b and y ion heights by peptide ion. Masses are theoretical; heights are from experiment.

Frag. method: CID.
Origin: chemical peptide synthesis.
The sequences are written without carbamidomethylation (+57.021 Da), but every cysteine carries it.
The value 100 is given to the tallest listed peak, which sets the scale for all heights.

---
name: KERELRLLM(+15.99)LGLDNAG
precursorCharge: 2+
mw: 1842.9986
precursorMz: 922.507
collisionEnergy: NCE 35
peak_list:
  258.145: 1  # b2
  261.119: 1  # y3
  376.146: 1  # y4
  414.246: 2  # b3
  489.230: 1  # y5
  519.825: 1  # b8++
  543.289: 4  # b4
  546.252: 1  # y6
  593.342: 2  # b9++
  649.884: 1  # b10++
  651.366: 1  # y12++
  656.373: 1  # b5
  659.336: 5  # y7
  678.395: 1  # b11++
  792.451: 100  # b13++
  793.938: 20  # y14++
  806.371: 1  # y8
  812.474: 3  # b6
  849.472: 6  # b14++
  858.459: 8  # y15++
  884.991: 5  # b15++
  925.558: 1  # b7
  1032.539: 1  # y10
  1038.642: 1  # b8
  1185.677: 1  # b9
  1188.641: 1  # y11
  1298.761: 1  # b10
  1301.725: 4  # y12
  1355.783: 1  # b11
  1430.767: 1  # y13
  1583.894: 1  # b13

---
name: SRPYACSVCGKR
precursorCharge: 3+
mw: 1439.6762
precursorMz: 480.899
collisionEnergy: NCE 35
peak_list:
  152.111: 1  # y2++
  171.100: 1  # b3++
  175.119: 7  # y1
  180.621: 1  # y3++
  244.140: 7  # b2
  252.632: 1  # b4++
  260.637: 14  # y4++
  288.150: 17  # b5++
  303.214: 2  # y2
  310.171: 8  # y5++
  341.193: 1  # b3
  353.687: 10  # y6++
  360.235: 22  # y3
  368.166: 11  # b6++
  411.682: 14  # b7++
  433.702: 9  # y7++
  461.216: 9  # b8++
  469.221: 16  # y8++
  504.257: 11  # b4
  520.266: 100  # y4
  541.231: 4  # b9++
  550.752: 3  # y9++
  575.294: 28  # b5
  599.279: 32  # y10++
  619.334: 26  # y5
  633.790: 2  # b11++
  677.329: 1  # y11++
  706.366: 26  # y6
  735.324: 10  # b6
  822.356: 19  # b7
  866.397: 4  # y7
  921.425: 9  # b8
  937.434: 1  # y8
  1081.455: 1  # b9
  1100.498: 1  # y9
  1138.477: 1  # b10

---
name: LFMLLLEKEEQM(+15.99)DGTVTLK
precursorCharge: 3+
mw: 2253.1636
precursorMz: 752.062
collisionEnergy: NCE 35
peak_list:
  260.197: 3  # y2
  261.160: 12  # b2
  281.184: 1  # y5++
  361.245: 9  # y3
  367.208: 1  # y7++
  392.200: 16  # b3
  460.313: 11  # y4
  504.755: 5  # y9++
  505.284: 41  # b4
  559.320: 3  # b9++
  561.361: 13  # y5
  569.276: 3  # y10++
  618.368: 35  # b5
  618.382: 35  # y6
  687.870: 9  # b11++
  697.845: 33  # y12++
  731.452: 41  # b6
  733.409: 22  # y7
  761.388: 2  # b12++
  762.367: 29  # y13++
  818.902: 100  # b13++
  818.909: 100  # y14++
  847.412: 4  # b14++
  860.495: 14  # b7
  875.451: 67  # y15++
  880.444: 15  # y8
  897.936: 4  # b15++
  931.993: 20  # y16++
  947.470: 4  # b16++
  988.590: 17  # b8
  997.513: 92  # y17++
  997.994: 92  # b17++
  1008.503: 6  # y9
  1054.536: 4  # b18++
  1071.047: 6  # y18++
  1117.633: 5  # b9
  1137.546: 2  # y10
  1246.675: 5  # b10
  1266.588: 1  # y11
  1374.734: 3  # b11
  1394.683: 1  # y12
  1636.796: 1  # b13
  1636.810: 1  # y14
  1693.818: 1  # b14
  1794.865: 1  # b15

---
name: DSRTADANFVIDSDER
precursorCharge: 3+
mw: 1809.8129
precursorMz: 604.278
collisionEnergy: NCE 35
peak_list:
  175.119: 1  # y1
  180.087: 1  # b3++
  203.066: 1  # b2
  266.130: 1  # b5++
  304.162: 5  # y2
  311.127: 1  # y5++
  359.162: 4  # b7++
  359.167: 4  # b3
  367.669: 12  # y6++
  416.183: 4  # b8++
  417.204: 11  # y7++
  419.188: 5  # y3
  460.215: 1  # b4
  489.717: 59  # b9++
  490.738: 9  # y8++
  506.221: 13  # y4
  531.252: 14  # b5
  539.252: 72  # b10++
  547.759: 3  # y9++
  583.278: 4  # y10++
  595.794: 30  # b11++
  621.247: 47  # y5
  640.791: 1  # y11++
  646.279: 2  # b6
  653.307: 9  # b12++
  696.823: 11  # b13++
  717.316: 5  # b7
  726.834: 1  # y13++
  734.332: 100  # y6
  754.337: 7  # b14++
  804.884: 2  # y14++
  818.858: 2  # b15++
  831.359: 8  # b8
  833.400: 25  # y7
  848.400: 2  # y15++
  978.428: 18  # b9
  980.468: 3  # y8
  1077.496: 10  # b10
  1094.511: 1  # y9
  1190.580: 1  # b11
  1280.575: 1  # y11
  1305.607: 1  # b12
  1452.660: 1  # y13

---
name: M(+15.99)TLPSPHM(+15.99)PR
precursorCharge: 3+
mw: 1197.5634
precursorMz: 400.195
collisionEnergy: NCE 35
peak_list:
  175.119: 2  # y1
  210.107: 1  # y3++
  249.090: 21  # b2
  272.172: 4  # y2
  278.637: 7  # y4++
  327.163: 16  # y5++
  362.174: 13  # b3
  370.679: 13  # y6++
  390.689: 10  # b7++
  419.205: 100  # y7++
  419.207: 100  # y3
  459.227: 1  # b4
  464.207: 1  # b8++
  475.747: 71  # y8++
  526.271: 15  # y9++
  546.259: 1  # b5
  556.266: 2  # y4
  643.312: 1  # b6
  653.319: 2  # y5
  740.351: 1  # y6
  837.404: 1  # y7

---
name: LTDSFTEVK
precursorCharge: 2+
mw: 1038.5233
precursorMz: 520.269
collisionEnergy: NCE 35
peak_list:
  147.113: 1  # y1
  215.139: 23  # b2
  246.181: 7  # y2
  312.174: 5  # y5++
  330.166: 5  # b3
  375.224: 4  # y3
  413.203: 1  # y7++
  417.198: 6  # b4
  463.727: 5  # y8++
  476.271: 11  # y4
  564.266: 3  # b5
  623.340: 10  # y5
  665.314: 2  # b6
  710.372: 17  # y6
  794.357: 5  # b7
  825.399: 100  # y7
  893.425: 4  # b8
  926.447: 16  # y8

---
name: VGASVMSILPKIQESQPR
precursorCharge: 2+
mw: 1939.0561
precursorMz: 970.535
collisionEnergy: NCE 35
peak_list:
  272.172: 1  # y2
  315.166: 1  # b4
  400.230: 1  # y3
  414.235: 1  # b5
  487.262: 4  # y4
  541.801: 2  # y9++
  542.315: 1  # b11++
  545.275: 1  # b6
  598.343: 1  # y10++
  616.305: 3  # y5
  632.307: 1  # b7
  654.885: 1  # y11++
  698.401: 2  # y12++
  727.408: 6  # b14++
  744.363: 9  # y6
  745.391: 6  # b8
  763.922: 7  # y13++
  813.456: 5  # y14++
  834.953: 1  # b16++
  857.448: 11  # y7
  858.475: 9  # b9
  883.479: 1  # b17++
  892.490: 3  # y16++
  921.001: 1  # y17++
  955.528: 1  # b10
  985.543: 2  # y8
  1082.595: 100  # y9
  1083.623: 66  # b11
  1195.679: 43  # y10
  1196.707: 34  # b12
  1308.763: 9  # y11
  1324.766: 1  # b13
  1395.795: 12  # y12
  1453.808: 3  # b14
  1526.836: 7  # y13
  1540.840: 1  # b15
  1625.904: 1  # y14
  1668.899: 2  # b16
  1765.952: 1  # b17
  1783.974: 1  # y16

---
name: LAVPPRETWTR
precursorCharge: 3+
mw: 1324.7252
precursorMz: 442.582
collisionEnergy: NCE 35
peak_list:
  175.119: 2  # y1
  185.128: 16  # b2
  231.627: 1  # y3++
  276.167: 1  # y2
  282.150: 1  # y4++
  284.197: 9  # b3
  381.250: 14  # b4
  382.227: 1  # b7++
  462.246: 1  # y3
  473.249: 4  # y7++
  478.302: 1  # b5
  521.775: 100  # y8++
  525.790: 1  # b9++
  563.294: 2  # y4
  571.309: 73  # y9++
  576.314: 1  # b10++
  606.828: 16  # y10++
  634.404: 1  # b6
  692.336: 1  # y5
  848.437: 1  # y6
  1050.573: 1  # b9